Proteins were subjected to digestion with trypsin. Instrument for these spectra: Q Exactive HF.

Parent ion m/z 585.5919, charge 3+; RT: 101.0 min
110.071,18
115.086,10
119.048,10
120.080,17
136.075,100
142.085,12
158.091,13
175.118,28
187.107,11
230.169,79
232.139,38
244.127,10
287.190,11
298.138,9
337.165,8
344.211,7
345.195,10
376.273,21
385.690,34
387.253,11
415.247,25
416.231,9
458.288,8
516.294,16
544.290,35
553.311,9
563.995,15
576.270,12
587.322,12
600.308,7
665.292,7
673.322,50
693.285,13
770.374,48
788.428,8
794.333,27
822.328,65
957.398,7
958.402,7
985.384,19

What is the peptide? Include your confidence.
[TMT6plex]-GQEC[Methylthio]EYPPTQDGR [0.99]

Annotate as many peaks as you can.
- 136.075: Y immonium
- 230.169: whole tag
- 822.328: b5+
- 673.322: y6+
- 770.374: y7+
- 232.139: y2+
- 544.290: b3+
- 385.690: y7++
- 175.118: y1+
- 794.333: a5+
- 415.247: b2+
- 985.384: b6+
- 516.294: a3+
- 158.091: y1-NH3+
- 693.285: b4+
- 576.270: y5+
- 287.190: b1+
- 387.253: a2+
- 337.165: y6++
- 958.402: a6+ 13C
- 957.398: a6+
- 665.292: a4+

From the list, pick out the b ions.
b1, b2, b3, b4, b5 and b6.

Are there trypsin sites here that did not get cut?
There are none.

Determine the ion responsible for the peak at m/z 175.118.
At m/z 175.118 the ion is y1+, which denotes the last residue (R), charge 1+.